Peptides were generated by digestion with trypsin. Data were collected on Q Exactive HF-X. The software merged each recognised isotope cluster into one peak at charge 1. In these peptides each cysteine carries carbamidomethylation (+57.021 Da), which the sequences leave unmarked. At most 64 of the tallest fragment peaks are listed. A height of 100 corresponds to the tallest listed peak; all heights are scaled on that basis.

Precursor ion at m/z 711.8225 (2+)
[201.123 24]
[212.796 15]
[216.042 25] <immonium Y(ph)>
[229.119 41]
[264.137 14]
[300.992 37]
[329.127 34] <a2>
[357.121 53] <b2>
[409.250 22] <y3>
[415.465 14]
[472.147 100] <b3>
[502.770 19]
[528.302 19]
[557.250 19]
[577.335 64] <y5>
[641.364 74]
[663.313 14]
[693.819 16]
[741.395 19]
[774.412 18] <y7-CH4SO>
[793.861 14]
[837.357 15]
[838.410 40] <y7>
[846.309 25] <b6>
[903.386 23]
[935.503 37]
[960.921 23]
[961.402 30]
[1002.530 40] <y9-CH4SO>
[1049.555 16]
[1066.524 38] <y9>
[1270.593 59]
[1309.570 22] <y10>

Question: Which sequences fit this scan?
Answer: {"LY(+79.97)DLNM(+15.99)PAYVK": "almost certain, 99%"}